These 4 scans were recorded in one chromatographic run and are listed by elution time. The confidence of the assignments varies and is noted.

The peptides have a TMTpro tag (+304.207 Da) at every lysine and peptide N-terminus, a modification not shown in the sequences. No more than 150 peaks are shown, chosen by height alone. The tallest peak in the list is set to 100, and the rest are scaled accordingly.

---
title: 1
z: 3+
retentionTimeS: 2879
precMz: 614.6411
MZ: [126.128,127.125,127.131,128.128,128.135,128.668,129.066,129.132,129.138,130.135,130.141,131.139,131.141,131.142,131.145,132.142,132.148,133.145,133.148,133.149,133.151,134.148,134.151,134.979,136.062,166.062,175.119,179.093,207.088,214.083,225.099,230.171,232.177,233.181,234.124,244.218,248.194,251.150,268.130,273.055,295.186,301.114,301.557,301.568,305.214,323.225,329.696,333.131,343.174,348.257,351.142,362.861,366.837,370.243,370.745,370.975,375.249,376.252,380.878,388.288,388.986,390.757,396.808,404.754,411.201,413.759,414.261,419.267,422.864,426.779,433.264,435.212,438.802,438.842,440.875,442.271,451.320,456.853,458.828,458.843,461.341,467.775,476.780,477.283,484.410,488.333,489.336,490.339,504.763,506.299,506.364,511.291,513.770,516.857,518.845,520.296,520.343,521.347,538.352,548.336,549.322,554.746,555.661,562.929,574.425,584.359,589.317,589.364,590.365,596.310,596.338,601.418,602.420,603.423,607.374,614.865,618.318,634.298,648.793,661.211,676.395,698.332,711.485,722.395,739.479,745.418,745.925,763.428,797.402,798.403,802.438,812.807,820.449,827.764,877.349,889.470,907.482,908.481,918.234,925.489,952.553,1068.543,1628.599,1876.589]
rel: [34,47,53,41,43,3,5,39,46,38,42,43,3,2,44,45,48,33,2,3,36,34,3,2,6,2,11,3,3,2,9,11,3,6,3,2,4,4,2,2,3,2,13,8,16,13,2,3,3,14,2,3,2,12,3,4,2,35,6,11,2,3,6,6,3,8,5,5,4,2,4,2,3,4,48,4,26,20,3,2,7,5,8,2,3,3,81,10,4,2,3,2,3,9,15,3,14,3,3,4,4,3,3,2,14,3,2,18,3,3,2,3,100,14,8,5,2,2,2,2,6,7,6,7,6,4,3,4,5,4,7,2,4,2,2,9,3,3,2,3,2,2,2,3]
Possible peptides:
#1 ALLHS[+79.9663]GSSSS[+79.9663]K (confidence 0.65)
#2 ALLHSGS[+79.9663]SSS[+79.9663]K (confidence 0.20)
#3 ALLHS[+79.9663]GSSS[+79.9663]SK (confidence 0.05)
Localization is not certain.
From protein: Centrosomal protein of 170 kDa (Cep170, Q6A065)
Measured neutral mass: 1840.901 Da
Ion assignments (first sequence): y1+ +K = 451.320; y2+ +S[+79.9663] = 618.318; b1+ +A = 376.252; b2+ +L = 489.336; b3+ +L = 602.420; b4+ +H = 739.479; b4++ = 370.243; y2-H3PO4+ = 520.343; y3-H3PO4+ = 607.374; b5-H3PO4++ = 404.754; b6-H3PO4++ = 433.264; b7-H3PO4+ = 952.553; b7-H3PO4++ = 476.780; b8-H3PO4++ = 520.296; a1+ = 348.257; a2+ = 461.341; a3+ = 574.425; a4+ = 711.485; int LH = 251.150; intact tag = 305.214; tag reporter = 126.128; tag reporter = 127.125; tag reporter = 127.131; tag reporter = 128.128; tag reporter = 128.135; tag reporter = 129.132; tag reporter = 129.138; tag reporter = 130.135; tag reporter = 130.141; tag reporter = 131.139; tag reporter = 131.141; tag reporter = 131.142; tag reporter = 131.145; tag reporter = 132.142; tag reporter = 132.148; tag reporter = 133.145; tag reporter = 133.148; tag reporter = 133.149; tag reporter = 133.151; tag reporter = 134.148; tag reporter = 134.151; b4++ M+1 = 370.745; b7-H3PO4++ M+1 = 477.283; b2+ M+1 = 490.339; y2-H3PO4+ M+1 = 521.347; b3+ M+1 = 603.423

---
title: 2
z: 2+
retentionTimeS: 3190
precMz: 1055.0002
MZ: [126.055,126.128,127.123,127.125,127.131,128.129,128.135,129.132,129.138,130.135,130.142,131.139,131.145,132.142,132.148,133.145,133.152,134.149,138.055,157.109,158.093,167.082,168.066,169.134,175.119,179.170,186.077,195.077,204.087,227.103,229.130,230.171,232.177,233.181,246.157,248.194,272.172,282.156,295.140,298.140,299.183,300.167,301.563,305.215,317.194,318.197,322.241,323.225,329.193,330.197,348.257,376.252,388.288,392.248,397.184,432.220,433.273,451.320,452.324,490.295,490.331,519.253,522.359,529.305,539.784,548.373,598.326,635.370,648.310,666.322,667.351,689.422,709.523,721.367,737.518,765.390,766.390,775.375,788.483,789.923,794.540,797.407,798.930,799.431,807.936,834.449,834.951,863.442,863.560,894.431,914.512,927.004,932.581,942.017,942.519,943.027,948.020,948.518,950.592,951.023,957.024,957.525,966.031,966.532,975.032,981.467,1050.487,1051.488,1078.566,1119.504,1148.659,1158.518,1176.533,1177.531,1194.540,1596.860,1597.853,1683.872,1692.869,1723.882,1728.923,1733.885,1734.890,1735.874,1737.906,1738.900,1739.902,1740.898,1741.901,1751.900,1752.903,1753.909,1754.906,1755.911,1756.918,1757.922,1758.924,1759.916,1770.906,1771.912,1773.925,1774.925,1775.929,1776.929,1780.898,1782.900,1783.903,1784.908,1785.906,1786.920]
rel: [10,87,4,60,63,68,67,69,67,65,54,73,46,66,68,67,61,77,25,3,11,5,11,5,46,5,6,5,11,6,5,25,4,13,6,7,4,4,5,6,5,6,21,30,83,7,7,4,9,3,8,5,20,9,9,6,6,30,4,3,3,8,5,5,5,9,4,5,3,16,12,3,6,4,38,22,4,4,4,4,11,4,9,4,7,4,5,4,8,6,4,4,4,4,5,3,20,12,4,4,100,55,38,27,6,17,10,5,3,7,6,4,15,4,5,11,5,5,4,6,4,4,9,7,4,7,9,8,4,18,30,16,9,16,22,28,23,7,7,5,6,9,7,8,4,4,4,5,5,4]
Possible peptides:
#1 KGS[+79.9663]S[+79.9663]SEVFSDAAR (confidence 0.85)
#2 KGS[+79.9663]SS[+79.9663]EVFSDAAR (confidence 0.15)
Localization is not certain.
Formula: C71[13C]14H141N19[15N]4O34P2
From protein: Rho GTPase-activating protein 21 (Arhgap21, Q6DFV3)
Measured neutral mass: 2107.986 Da
Ion assignments (first sequence): y1+ +R = 175.119; y2+ +A = 246.157; y3+ +A = 317.194; y4+ +D = 432.220; y5+ +S = 519.253; y6+ +F = 666.322; y7+ +V = 765.390; y8+ +E = 894.431; y9+ +S = 981.467; b1+ +K = 737.518; b2+ +G = 794.540; y1-H2O+ = 157.109; y1-NH3+ = 158.093; y2-NH3+ = 229.130; y3-H2O+ = 299.183; y3-NH3+ = 300.167; y6-H2O+ = 648.310; y10-H3PO4+ = 1050.487; b3-H3PO4+ = 863.560; a1+ = 709.523; intact tag = 305.215; tag reporter = 126.128; tag reporter = 127.123; tag reporter = 127.125; tag reporter = 127.131; tag reporter = 128.129; tag reporter = 128.135; tag reporter = 129.132; tag reporter = 129.138; tag reporter = 130.135; tag reporter = 130.142; tag reporter = 131.139; tag reporter = 131.145; tag reporter = 132.142; tag reporter = 132.148; tag reporter = 133.145; tag reporter = 133.152; tag reporter = 134.149; y3+ M+1 = 318.197; y7+ M+1 = 766.390; y10-H3PO4+ M+1 = 1051.488

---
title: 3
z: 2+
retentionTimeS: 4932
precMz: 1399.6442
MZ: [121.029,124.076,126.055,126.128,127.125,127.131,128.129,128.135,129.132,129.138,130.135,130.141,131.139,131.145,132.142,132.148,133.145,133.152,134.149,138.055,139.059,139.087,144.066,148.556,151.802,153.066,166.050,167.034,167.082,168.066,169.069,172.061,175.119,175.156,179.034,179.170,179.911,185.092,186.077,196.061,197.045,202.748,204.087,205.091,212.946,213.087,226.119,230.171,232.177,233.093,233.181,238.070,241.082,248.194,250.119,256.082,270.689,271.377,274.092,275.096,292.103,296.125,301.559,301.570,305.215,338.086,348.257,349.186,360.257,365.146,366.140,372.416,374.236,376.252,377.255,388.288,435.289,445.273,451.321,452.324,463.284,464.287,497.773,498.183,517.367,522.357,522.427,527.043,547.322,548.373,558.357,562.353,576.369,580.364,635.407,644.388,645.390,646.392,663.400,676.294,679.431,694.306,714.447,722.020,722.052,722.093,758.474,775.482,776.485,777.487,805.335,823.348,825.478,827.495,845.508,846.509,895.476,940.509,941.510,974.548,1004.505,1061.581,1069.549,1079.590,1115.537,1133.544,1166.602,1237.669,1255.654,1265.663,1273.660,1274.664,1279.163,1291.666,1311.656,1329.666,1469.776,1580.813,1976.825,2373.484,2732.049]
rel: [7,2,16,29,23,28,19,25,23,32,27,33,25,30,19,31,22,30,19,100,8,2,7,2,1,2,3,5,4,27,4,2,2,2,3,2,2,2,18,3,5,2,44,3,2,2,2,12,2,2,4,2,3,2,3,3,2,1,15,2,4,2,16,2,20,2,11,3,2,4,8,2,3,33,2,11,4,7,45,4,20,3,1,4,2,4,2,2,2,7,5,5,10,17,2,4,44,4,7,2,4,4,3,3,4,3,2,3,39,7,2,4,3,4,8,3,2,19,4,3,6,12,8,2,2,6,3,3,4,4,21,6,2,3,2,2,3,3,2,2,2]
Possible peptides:
#1 ASLS[+79.9663]PM[+15.9949]DEPVPDSES[+79.9663]PVEK (confidence 0.98)
Formula: C101[13C]14H188N22[15N]4O47P2S
From protein: Microtubule-associated protein 1B (Map1b, P14873)
Measured neutral mass: 2797.274 Da
Ion assignments: y1+ +K = 451.321; y2+ +E = 580.364; y3+ +V = 679.431; y4+ +P = 776.485; b1+ +A = 376.252; b2+ +S = 463.284; b3+ +L = 576.369; y2-H2O+ = 562.353; y4-H2O+ = 758.474; y5-H3PO4+ = 845.508; y6-H3PO4+ = 974.548; y7-H3PO4+ = 1061.581; y9-H3PO4+ = 1273.660; y11-H3PO4+ = 1469.776; b2-H2O+ = 445.273; b3-H2O+ = 558.357; b4-H3PO4+ = 645.390; b7-H3PO4+ = 1004.505; b8-H3PO4+ = 1133.544; b10-H3PO4+ = 1329.666; a1+ = 348.257; a2+ = 435.289; a3+ = 548.373; intact tag = 305.215; tag reporter = 126.128; tag reporter = 127.125; tag reporter = 127.131; tag reporter = 128.129; tag reporter = 128.135; tag reporter = 129.132; tag reporter = 129.138; tag reporter = 130.135; tag reporter = 130.141; tag reporter = 131.139; tag reporter = 131.145; tag reporter = 132.142; tag reporter = 132.148; tag reporter = 133.145; tag reporter = 133.152; tag reporter = 134.149; b1+ M+1 = 377.255; y1+ M+1 = 452.324; b2+ M+1 = 464.287; b4-H3PO4+ M+1 = 646.392; y4+ M+1 = 777.487; y5-H3PO4+ M+1 = 846.509; y9-H3PO4+ M+1 = 1274.664

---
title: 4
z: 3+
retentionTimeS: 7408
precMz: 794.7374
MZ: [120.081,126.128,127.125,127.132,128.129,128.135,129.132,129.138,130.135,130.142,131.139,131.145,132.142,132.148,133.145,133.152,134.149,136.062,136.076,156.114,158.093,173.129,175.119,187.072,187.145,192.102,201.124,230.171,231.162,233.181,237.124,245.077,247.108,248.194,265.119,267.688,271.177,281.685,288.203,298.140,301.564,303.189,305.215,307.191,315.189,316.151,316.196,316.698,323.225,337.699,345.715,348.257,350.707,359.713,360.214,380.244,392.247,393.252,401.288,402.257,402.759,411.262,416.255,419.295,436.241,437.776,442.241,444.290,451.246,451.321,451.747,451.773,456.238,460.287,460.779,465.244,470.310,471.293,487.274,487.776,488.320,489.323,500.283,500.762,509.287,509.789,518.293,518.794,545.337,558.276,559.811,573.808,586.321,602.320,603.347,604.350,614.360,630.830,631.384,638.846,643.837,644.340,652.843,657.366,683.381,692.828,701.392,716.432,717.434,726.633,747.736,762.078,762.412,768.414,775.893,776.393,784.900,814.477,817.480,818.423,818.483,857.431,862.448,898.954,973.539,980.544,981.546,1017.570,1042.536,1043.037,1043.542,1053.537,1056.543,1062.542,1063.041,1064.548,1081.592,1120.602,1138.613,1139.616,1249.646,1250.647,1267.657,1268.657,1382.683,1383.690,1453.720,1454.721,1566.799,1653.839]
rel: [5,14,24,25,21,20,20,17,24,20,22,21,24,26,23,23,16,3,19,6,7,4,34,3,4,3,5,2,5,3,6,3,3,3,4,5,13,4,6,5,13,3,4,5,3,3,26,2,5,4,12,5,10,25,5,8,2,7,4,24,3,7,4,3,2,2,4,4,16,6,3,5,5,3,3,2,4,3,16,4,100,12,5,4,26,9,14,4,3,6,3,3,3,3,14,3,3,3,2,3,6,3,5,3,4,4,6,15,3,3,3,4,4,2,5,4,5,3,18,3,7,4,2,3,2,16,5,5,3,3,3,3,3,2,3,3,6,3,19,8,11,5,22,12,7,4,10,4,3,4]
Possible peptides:
#1 RTS[+79.9663]SIADEGTYTLDSILR (confidence 0.90)
#2 RTSS[+79.9663]IADEGTYTLDSILR (confidence 0.05)
Localization is not certain.
Formula: C92[13C]7H166N25[15N]2O38P
From protein: Unconventional myosin-Va (Myo5a, Q99104)
Measured neutral mass: 2381.190 Da
Ion assignments (first sequence): y1+ +R = 175.119; y2+ +L = 288.203; y3+ +I = 401.288; y4+ +S = 488.320; y5+ +D = 603.347; y6+ +L = 716.432; y7+ +T = 817.480; y8+ +Y = 980.544; y9+ +T = 1081.592; y10+ +G = 1138.613; y11+ +E = 1267.657; y12+ +D = 1382.683; y13+ +A = 1453.720; y14+ +I = 1566.799; y15+ +S = 1653.839; b1++ +R = 231.162; b2++ +T = 281.685; b5++ +S[+79.9663]SI = 465.244; b6++ +A = 500.762; b7++ +D = 558.276; y1-NH3+ = 158.093; y2-NH3+ = 271.177; y4-H2O+ = 470.310; y4-NH3+ = 471.293; y5-NH3+ = 586.321; y10-H2O+ = 1120.602; y11-H2O+ = 1249.646; y15-H2O++ = 818.423; b2-NH3+ = 545.337; b3-H3PO4+ = 631.384; b3-H3PO4++ = 316.196; b4-H3PO4++ = 359.713; b5-H3PO4++ = 416.255; b5-H2O++ = 456.238; b6-H3PO4++ = 451.773; b7-H3PO4+ = 1017.570; b7-H3PO4++ = 509.287; b8-H3PO4++ = 573.808; b9-H3PO4++ = 602.320; b10-H3PO4++ = 652.843; b10-H2O++ = 692.828; b12-H3PO4++ = 784.900; b14-H3PO4++ = 898.954; precursor-H3PO4+++ = 762.078; int SI-CO = 173.129; int AD = 187.072; int SI = 201.124; int TY-CO = 237.124; int DE = 245.077; int TY-H2O = 247.108; int TY = 265.119; int LDS-H2O = 298.140; int LDS = 316.151; immonium Y = 136.076; intact tag = 305.215; tag reporter = 126.128; tag reporter = 127.125; tag reporter = 127.132; tag reporter = 128.129; tag reporter = 128.135; tag reporter = 129.132; tag reporter = 129.138; tag reporter = 130.135; tag reporter = 130.142; tag reporter = 131.139; tag reporter = 131.145; tag reporter = 132.142; tag reporter = 132.148; tag reporter = 133.145; tag reporter = 133.152; tag reporter = 134.149; b3-H3PO4++ M+1 = 316.698; b4-H3PO4++ M+1 = 360.214; y4+ M+1 = 489.323; b7-H3PO4++ M+1 = 509.789; y5+ M+1 = 604.350; y6+ M+1 = 717.434; precursor-H3PO4+++ M+1 = 762.412; y7+ M+1 = 818.483; y8+ M+1 = 981.546; y10+ M+1 = 1139.616; y11-H2O+ M+1 = 1250.647; y11+ M+1 = 1268.657; y12+ M+1 = 1383.690; y13+ M+1 = 1454.721

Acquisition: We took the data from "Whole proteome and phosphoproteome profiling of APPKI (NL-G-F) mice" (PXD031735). Taxon: Mus musculus. Experimental condition: material: brain. Peptides were generated by digestion with trypsin. Recorded with HCD fragmentation (instrument: Q Exactive HF).